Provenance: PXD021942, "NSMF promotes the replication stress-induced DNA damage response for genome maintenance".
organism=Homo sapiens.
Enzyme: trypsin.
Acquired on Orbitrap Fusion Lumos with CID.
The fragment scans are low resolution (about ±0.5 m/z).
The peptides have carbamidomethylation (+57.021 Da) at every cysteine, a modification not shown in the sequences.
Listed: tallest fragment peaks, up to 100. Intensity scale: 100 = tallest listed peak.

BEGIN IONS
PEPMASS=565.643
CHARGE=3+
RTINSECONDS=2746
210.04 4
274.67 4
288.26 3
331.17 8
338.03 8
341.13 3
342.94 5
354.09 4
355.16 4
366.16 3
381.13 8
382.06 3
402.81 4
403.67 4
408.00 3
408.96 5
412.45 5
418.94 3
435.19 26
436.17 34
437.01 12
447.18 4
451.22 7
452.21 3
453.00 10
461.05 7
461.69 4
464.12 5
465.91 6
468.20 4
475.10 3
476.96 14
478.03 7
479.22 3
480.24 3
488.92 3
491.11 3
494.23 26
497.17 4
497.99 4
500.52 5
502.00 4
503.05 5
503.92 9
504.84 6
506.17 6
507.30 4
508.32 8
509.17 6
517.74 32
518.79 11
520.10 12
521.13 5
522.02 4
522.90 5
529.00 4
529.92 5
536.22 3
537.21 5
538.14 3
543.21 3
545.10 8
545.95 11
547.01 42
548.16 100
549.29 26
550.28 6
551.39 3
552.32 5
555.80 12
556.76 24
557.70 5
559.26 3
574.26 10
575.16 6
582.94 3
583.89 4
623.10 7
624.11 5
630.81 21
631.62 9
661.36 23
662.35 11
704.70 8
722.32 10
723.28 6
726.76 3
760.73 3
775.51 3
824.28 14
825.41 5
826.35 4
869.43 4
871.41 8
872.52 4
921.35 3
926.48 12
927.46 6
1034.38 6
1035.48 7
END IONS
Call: LSM[+15.9949]SLM[+15.9949]EQLLKTLR, probability 60%; anything else, probability 40%
Assignments:
m/z 288.26: y2
m/z 435.19: b4
m/z 436.17: y7(2+)
m/z 476.96: b8(2+)
m/z 517.74: y4
m/z 518.79: y4 iso1
m/z 548.16: b5
m/z 549.29: b5 iso1
m/z 574.26: y9(2+)
m/z 630.81: y10(2+)
m/z 824.28: b7
m/z 825.41: b7 iso1
m/z 871.41: y7
m/z 872.52: y7 iso1